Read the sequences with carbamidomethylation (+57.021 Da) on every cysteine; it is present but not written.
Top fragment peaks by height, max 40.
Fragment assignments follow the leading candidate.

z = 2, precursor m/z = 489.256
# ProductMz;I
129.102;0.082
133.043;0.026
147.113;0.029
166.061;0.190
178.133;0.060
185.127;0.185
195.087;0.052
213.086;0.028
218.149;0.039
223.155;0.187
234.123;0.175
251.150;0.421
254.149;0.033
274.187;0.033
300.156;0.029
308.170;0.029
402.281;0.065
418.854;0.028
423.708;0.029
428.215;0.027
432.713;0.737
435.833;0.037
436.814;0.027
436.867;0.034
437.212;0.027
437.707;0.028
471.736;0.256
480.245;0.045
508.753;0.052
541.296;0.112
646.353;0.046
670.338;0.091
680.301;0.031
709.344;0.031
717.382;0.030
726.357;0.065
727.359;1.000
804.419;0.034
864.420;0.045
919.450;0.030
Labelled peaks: 185.127: y1 +R[+10.0083], 300.156: y2 +D, 428.215: y3 +Q, 541.296: y4 +L, 670.338: y5 +E, 727.359: y6 +G, 864.420: y7 +H, 432.713: y7^2, 251.150: b2 +LH, 308.170: b3 +G, 437.212: b4 +E, 709.344: y6-H2O, 423.708: y7-H2O^2, 223.155: a2, 480.245: parent-H2O^2, 195.087: int(HG)
Top hit: LHGELQDR[+10.0083]
Posterior probability: 99%
Other candidates: n/a
Modified residues: a heavy SILAC label on R8; Molecular formula: C34[13C]6H66N10[15N]4O14; Monoisotopic mass: 976.4966 Da; Backbone bonds with an ion: 7 of 7; Measured neutral mass: 976.497 Da

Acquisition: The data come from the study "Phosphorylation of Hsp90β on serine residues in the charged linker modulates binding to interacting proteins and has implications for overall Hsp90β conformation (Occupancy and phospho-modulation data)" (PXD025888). Sampled organism(s): Homo sapiens. Data were collected on Orbitrap Fusion.